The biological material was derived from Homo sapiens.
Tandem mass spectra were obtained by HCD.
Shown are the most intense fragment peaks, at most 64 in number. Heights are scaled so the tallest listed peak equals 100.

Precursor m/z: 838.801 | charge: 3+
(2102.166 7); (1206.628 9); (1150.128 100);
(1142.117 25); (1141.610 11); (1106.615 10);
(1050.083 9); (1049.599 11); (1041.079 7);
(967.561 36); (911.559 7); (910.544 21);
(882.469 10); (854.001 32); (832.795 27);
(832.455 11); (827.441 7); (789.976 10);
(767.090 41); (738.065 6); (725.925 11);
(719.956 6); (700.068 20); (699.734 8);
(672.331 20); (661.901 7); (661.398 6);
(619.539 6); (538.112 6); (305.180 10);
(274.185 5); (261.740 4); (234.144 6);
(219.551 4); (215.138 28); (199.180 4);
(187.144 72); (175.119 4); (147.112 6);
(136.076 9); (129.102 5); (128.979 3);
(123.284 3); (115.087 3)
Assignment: TLSDYNIQKESTLHLVLRLRGG isolated at M+1, 0.90
Residues the ladder does not order: T1-L2, D4-Y5, S11-G22
Peak assignments:
- 136.076: imm. Y
- 187.144: a2
- 215.138: b2
- 661.398: y12++
- 661.901: y12++ isotope
- 725.925: y13++
- 767.090: y20+++
- 789.976: y14++
- 832.455: precursor-H2O+++
- 832.795: precursor-NH3+++
- 854.001: y15++
- 910.544: y16++
- 967.561: y17++
- 1106.615: y19++
- 1141.610: y20-NH3++
- 1142.117: y20-NH3++ isotope
- 1150.128: y20++